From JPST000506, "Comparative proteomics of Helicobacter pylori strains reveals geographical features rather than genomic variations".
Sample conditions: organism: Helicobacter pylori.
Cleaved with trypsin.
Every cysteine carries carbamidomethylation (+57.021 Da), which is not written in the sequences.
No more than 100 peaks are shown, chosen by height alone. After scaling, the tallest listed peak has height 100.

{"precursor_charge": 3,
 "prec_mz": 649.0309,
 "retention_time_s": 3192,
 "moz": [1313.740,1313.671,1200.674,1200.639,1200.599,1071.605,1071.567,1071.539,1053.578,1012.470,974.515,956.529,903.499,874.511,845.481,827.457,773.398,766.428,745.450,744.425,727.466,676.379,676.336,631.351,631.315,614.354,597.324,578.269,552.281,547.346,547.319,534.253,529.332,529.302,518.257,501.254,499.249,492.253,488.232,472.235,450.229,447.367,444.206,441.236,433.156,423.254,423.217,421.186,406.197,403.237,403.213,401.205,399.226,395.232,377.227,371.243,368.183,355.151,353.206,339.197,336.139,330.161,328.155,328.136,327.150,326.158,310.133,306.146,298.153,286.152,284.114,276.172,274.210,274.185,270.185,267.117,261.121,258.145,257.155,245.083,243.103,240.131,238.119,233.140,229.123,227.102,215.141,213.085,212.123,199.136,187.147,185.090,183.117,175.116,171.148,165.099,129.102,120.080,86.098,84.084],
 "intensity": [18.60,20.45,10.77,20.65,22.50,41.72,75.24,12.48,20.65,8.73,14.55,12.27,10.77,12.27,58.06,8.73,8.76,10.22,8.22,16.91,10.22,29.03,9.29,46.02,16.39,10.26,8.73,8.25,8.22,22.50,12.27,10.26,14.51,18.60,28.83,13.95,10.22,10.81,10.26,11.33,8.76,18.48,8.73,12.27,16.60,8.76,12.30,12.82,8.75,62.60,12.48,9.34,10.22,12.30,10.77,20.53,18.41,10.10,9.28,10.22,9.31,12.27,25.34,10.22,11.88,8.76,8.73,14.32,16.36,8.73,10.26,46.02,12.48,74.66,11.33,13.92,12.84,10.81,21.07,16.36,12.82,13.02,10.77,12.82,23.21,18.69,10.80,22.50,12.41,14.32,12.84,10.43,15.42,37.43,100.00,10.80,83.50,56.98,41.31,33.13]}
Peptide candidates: {"VVSAFKLEPETLLDEVR": "99%"}
Share of listed intensity explained: 50%
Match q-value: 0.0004
Taxon: Helicobacter pylori
Measured neutral mass: 1944.071 Da
Labelled peaks:
m/z 86.10: immonium L/I
m/z 120.08: immonium F
m/z 171.15: a(2)
m/z 175.12: y(1)
m/z 187.15: int TL-CO
m/z 215.14: int TL
m/z 227.10: int EP
m/z 229.12: int LD
m/z 240.13: int VSA-H2O
m/z 257.16: y(2)-NH3
m/z 258.15: int VSA
m/z 274.19: y(2)
m/z 276.17: int FK
m/z 306.15: int SAF
m/z 328.16: int PET
m/z 339.20: b(4)-H2O
m/z 403.24: y(3)
m/z 423.25: y(7)++
m/z 441.24: int PETL
m/z 518.26: y(4)
m/z 614.35: b(6)-H2O
m/z 631.35: y(5)
m/z 727.47: b(7)-H2O
m/z 744.43: y(6)
m/z 745.45: b(7)
m/z 827.46: y(7)-H2O
m/z 845.48: y(7)
m/z 874.51: b(8)
m/z 956.53: y(8)-H2O
m/z 974.52: y(8)
m/z 1053.58: y(9)-H2O
m/z 1071.57: y(9)
m/z 1200.60: y(10)
m/z 1313.67: y(11)